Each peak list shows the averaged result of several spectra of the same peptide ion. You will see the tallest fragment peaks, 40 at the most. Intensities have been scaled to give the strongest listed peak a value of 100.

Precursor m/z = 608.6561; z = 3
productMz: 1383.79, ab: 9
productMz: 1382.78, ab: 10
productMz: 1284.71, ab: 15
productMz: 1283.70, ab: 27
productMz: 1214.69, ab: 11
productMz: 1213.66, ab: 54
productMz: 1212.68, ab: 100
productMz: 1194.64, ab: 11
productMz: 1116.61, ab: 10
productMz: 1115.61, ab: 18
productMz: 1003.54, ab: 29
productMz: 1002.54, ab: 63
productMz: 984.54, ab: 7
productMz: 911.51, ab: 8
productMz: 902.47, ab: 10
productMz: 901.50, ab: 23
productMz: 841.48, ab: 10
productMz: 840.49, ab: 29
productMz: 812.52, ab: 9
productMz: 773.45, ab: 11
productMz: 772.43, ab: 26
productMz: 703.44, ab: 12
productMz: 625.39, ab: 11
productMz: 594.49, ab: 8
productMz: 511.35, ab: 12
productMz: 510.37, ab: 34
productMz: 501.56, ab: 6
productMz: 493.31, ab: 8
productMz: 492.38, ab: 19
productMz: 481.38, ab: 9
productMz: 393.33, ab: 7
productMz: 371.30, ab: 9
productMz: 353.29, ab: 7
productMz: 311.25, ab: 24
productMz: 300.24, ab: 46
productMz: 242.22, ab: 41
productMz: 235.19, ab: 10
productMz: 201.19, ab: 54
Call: LQSIVAPLTEFDHPEK
Posterior probability: 0.99
Explained intensity: 72%
Bond coverage: 10 of 15
Source protein: Ferritin-2, chloroplastic (FER2, P29390)
Position in protein: 153-168
Species: Zea mays
Annotated peaks:
productMz: 1383.79, ab: 9, label: y12 13C
productMz: 1382.78, ab: 10, label: y12
productMz: 1284.71, ab: 15, label: y11 13C
productMz: 1283.70, ab: 27, label: y11
productMz: 1214.69, ab: 11, label: ?
productMz: 1213.66, ab: 54, label: y10 13C
productMz: 1212.68, ab: 100, label: y10
productMz: 1194.64, ab: 11, label: y10-H2O
productMz: 1116.61, ab: 10, label: y9 13C
productMz: 1115.61, ab: 18, label: y9
productMz: 1003.54, ab: 29, label: y8 13C
productMz: 1002.54, ab: 63, label: y8
productMz: 984.54, ab: 7, label: y8-H2O
productMz: 911.51, ab: 8, label: ?
productMz: 902.47, ab: 10, label: y7 13C
productMz: 901.50, ab: 23, label: y7
productMz: 841.48, ab: 10, label: ?
productMz: 840.49, ab: 29, label: ?
productMz: 812.52, ab: 9, label: ?
productMz: 773.45, ab: 11, label: y6 13C
productMz: 772.43, ab: 26, label: y6
productMz: 703.44, ab: 12, label: ?
productMz: 625.39, ab: 11, label: y5
productMz: 594.49, ab: 8, label: b6-H2O
productMz: 511.35, ab: 12, label: y4 13C
productMz: 510.37, ab: 34, label: y4
productMz: 501.56, ab: 6, label: y8++
productMz: 493.31, ab: 8, label: ?
productMz: 492.38, ab: 19, label: y4-H2O
productMz: 481.38, ab: 9, label: ?
productMz: 393.33, ab: 7, label: ?
productMz: 371.30, ab: 9, label: ?
productMz: 353.29, ab: 7, label: ?
productMz: 311.25, ab: 24, label: b3-H2O
productMz: 300.24, ab: 46, label: ?
productMz: 242.22, ab: 41, label: b2
productMz: 235.19, ab: 10, label: ?
productMz: 201.19, ab: 54, label: ?

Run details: Source organism: Zea mays. The peptide ions were fragmented by HCD. The fragment scans are low resolution (about ±0.5 m/z).